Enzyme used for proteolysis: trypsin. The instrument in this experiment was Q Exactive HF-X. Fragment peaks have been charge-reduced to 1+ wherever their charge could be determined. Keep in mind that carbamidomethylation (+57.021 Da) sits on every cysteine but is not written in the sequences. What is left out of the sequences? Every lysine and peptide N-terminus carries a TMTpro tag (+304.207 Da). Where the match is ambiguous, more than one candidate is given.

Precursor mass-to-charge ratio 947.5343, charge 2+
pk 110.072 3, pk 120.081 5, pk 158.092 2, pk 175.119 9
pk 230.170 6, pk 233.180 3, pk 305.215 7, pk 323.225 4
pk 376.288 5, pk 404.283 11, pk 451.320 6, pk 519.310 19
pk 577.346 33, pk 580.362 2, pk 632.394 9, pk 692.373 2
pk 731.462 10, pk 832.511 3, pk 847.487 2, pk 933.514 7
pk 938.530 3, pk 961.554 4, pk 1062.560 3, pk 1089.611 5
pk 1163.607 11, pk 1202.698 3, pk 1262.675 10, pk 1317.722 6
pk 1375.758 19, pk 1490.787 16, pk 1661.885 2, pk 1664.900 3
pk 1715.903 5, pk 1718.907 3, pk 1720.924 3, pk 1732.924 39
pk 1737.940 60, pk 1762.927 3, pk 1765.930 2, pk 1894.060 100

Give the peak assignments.
y1: 175.119
y5: 577.346
y6: 692.373
y8: 933.514
y9: 1062.560
y10: 1163.607
y11: 1262.675
y12: 1375.758
y13: 1490.787
b1: 404.283
b2: 519.310
b3: 632.394
b4: 731.462
b5: 832.511
b6: 961.554
b7: 1089.611
b8: 1202.698
b9: 1317.722
y1-NH3: 158.092
a1: 376.288
parent-H2O++: 938.530
parent: 1894.060
immonium F: 120.081
intact tag: 305.215

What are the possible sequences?
VDIVTEQIDFLAAR (confidence 0.99)